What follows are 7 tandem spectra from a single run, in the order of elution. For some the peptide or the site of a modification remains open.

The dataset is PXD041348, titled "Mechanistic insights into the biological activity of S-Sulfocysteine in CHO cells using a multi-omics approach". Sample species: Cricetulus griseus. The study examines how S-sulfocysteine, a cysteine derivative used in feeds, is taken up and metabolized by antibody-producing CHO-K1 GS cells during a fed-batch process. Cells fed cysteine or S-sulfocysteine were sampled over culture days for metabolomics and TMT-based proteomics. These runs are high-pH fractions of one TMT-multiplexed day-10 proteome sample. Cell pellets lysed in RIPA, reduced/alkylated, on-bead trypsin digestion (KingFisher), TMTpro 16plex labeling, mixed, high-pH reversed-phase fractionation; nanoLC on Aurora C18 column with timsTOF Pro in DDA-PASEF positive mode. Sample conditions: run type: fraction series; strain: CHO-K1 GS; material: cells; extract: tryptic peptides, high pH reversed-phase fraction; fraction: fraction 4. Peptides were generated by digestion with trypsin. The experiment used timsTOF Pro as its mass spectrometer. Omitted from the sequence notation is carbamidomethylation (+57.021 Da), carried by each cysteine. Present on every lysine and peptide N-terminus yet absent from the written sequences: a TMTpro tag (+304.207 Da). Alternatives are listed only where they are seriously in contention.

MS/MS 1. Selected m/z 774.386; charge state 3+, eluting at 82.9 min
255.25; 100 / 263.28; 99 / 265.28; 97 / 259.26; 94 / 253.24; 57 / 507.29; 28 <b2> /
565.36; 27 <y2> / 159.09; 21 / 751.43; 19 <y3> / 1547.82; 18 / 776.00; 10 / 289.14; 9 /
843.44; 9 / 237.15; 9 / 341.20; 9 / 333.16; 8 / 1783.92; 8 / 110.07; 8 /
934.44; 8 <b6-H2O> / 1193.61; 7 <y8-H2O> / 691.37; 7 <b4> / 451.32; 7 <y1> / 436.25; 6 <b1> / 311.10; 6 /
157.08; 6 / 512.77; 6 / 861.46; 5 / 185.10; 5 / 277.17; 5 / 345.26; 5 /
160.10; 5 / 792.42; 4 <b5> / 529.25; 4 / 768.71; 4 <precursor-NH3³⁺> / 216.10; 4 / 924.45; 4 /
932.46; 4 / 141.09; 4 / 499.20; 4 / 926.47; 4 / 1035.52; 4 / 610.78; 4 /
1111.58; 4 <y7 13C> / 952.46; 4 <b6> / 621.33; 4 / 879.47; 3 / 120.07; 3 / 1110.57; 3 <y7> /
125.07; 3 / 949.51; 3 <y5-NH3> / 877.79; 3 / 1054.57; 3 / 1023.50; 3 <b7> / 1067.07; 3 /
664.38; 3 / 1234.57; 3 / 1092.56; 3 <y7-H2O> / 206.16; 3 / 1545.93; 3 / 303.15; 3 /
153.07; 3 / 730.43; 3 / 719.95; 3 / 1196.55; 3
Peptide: MAPSTCASTGSSQWNK
Est. probability: 99%
Competing matches: none found
Precursor neutral mass: 2320.136 Da
Order not fixed by the main ion series: P3-S4, S8-T9, G10-Q13

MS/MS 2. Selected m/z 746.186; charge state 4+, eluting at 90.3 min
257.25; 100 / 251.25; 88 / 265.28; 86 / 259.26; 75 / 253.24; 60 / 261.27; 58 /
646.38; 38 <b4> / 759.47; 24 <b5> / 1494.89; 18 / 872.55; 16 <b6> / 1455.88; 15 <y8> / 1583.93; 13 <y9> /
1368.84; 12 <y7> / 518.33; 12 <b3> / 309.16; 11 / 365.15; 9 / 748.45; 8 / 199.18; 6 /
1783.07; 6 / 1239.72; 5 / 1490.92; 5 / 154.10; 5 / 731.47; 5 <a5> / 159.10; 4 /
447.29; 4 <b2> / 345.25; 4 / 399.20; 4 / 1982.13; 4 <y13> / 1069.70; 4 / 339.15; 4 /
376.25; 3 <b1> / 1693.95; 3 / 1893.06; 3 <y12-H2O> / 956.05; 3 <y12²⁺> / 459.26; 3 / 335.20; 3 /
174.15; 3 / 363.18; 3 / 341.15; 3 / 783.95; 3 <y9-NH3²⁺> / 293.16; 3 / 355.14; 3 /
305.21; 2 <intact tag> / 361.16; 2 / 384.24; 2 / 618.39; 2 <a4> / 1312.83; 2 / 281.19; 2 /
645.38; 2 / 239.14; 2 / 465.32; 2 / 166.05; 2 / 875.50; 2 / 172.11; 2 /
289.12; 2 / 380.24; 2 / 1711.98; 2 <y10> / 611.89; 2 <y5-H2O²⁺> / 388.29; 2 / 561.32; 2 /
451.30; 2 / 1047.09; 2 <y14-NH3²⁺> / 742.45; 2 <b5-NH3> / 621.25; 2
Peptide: AAAQLLQAQAQQSGAQQTKK
Est. probability: 99%
Competing matches: none found
Precursor neutral mass: 2980.715 Da
Order not fixed by the main ion series: Q9-A10, G14-K20

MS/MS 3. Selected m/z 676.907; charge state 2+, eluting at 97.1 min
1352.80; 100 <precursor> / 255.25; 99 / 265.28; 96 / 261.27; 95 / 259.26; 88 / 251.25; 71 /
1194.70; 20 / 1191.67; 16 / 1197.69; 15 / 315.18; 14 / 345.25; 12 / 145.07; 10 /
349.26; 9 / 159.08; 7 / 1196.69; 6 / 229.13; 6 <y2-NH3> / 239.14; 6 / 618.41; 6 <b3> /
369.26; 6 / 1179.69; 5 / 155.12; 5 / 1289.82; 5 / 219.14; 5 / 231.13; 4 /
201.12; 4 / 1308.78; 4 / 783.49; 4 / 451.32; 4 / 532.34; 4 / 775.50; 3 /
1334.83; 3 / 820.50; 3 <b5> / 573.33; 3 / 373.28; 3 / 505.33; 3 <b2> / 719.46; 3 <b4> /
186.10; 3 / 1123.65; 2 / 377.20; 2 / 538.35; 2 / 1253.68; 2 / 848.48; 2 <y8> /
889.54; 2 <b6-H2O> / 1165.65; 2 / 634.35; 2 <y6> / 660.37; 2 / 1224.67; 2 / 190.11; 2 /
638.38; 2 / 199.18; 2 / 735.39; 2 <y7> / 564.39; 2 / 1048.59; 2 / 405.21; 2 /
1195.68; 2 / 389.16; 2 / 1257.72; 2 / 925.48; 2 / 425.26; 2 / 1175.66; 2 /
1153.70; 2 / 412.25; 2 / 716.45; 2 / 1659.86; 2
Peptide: SLLTTSLSAR
Est. probability: 90%
Competing matches: none found
Precursor neutral mass: 1351.799 Da
Order not fixed by the main ion series: S1-L2, S6-R10

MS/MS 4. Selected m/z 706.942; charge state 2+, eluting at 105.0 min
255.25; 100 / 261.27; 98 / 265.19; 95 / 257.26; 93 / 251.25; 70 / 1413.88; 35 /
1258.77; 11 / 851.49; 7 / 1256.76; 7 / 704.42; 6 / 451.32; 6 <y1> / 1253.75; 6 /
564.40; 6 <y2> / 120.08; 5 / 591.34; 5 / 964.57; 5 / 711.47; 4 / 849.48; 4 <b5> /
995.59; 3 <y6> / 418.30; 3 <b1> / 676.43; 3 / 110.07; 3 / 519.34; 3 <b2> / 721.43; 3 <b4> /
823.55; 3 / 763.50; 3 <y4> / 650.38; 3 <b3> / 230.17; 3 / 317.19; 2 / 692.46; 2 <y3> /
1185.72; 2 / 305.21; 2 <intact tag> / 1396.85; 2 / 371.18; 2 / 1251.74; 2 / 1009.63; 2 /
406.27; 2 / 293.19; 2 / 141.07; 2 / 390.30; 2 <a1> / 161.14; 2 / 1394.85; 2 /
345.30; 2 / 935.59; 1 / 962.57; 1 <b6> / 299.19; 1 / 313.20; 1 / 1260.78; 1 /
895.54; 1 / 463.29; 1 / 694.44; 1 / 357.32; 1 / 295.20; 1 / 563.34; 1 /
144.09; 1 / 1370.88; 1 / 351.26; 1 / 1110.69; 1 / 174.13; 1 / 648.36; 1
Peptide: LTMAQLK
Est. probability: 90%
Competing matches: none found
Precursor neutral mass: 1411.869 Da
Order not fixed by the main ion series: none

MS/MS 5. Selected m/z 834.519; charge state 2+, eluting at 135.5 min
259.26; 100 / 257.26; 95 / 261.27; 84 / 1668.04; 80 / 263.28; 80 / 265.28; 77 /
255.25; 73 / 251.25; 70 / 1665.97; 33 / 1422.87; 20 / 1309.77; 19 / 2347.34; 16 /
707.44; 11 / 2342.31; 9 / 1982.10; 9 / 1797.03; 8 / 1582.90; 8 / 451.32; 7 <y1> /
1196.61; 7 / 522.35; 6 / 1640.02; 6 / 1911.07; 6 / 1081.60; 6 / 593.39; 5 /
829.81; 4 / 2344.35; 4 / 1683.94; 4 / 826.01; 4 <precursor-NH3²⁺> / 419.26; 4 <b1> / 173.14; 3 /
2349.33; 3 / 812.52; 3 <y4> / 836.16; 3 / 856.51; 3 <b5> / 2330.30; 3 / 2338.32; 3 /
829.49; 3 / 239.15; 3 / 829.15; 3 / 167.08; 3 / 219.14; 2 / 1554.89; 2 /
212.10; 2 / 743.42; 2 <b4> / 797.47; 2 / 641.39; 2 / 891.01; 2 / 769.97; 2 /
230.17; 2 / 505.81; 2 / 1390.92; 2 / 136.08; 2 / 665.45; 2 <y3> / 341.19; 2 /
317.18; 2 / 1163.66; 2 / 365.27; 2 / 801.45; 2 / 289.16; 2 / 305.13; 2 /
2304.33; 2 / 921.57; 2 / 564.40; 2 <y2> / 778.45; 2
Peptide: NPNLLFTLK
Est. probability: 90%
Competing matches: none found
Precursor neutral mass: 1667.023 Da
Order not fixed by the main ion series: P2-L4
Probably co-isolated: KCLGELICTLNAAK [z=3] - y2 522.35, y4 707.44, b6 1309.77, b9 1683.94, b12 1982.10

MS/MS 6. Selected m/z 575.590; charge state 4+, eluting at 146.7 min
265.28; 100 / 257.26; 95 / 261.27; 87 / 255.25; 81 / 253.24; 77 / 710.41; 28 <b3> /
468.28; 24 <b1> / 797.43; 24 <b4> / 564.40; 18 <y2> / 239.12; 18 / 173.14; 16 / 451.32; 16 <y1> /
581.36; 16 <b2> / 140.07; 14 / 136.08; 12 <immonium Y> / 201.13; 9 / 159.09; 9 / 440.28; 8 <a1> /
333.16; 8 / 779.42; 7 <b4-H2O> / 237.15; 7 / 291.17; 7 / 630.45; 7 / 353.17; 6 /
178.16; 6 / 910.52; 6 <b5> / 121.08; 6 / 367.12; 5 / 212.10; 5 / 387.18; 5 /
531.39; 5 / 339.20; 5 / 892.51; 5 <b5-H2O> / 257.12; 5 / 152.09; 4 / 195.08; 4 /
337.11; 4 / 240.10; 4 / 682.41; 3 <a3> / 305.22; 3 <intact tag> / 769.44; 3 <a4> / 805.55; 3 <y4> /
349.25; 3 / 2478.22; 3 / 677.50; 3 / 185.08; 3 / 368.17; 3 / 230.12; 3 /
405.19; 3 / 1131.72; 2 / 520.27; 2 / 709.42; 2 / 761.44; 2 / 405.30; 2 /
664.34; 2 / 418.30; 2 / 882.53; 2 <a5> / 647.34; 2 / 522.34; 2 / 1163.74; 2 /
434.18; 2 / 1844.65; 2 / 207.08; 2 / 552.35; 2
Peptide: YLESLVQTQQQLIK
Est. probability: 99%
Competing matches: none found
Precursor neutral mass: 2298.331 Da
Order not fixed by the main ion series: V6-Q10, Q11-L12

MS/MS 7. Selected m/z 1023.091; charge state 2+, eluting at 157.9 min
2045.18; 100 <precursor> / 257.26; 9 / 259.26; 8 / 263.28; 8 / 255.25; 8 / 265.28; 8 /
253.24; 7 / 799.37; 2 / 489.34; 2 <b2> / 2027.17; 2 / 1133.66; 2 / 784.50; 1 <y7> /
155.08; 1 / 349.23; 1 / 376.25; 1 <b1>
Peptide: ALPGMGTTIDVILINGR
Est. probability: 60%
Competing matches: another sequence or form 40%
Precursor neutral mass: 2044.167 Da